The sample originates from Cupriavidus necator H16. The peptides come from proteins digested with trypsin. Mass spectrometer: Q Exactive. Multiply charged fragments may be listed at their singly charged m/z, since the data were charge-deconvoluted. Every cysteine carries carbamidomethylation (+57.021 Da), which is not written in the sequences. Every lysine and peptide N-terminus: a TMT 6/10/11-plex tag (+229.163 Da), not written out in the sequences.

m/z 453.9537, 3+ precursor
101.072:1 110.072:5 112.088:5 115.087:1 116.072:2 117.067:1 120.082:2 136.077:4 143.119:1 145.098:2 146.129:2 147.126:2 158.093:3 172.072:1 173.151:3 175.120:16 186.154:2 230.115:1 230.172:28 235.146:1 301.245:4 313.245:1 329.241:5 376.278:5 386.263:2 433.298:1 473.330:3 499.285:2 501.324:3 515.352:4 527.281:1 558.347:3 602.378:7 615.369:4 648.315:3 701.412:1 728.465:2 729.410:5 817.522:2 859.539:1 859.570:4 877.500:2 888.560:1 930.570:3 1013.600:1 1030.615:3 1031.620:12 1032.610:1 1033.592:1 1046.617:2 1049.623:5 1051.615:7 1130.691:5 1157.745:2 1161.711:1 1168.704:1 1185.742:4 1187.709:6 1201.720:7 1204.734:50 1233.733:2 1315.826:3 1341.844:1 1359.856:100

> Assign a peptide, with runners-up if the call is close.
#1 VTAGGNVKR	99%

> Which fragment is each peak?
112.088 -> Imm-R-NH3, 158.093 -> y1-NH3+, 175.120 -> y1+, 230.115 -> internal TAG, 230.172 -> cleaved tag, 301.245 -> a1+, 329.241 -> b1+, 473.330 -> a3+, 501.324 -> b3+, 515.352 -> y2-NH3+, 558.347 -> b4+, 615.369 -> b5+, 701.412 -> a6+, 728.465 -> y4-NH3+, 729.410 -> b6+, 859.539 -> y6+, 930.570 -> y7+, 1013.600 -> y8-H2O+, 1031.620 -> y8+, 1157.745 -> a8+, 1168.704 -> b8-NH3+, 1185.742 -> b8+, 1359.856 -> precursor+

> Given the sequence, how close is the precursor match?
The mass error is -0.5 ppm, as the calculated m/z is 453.9539.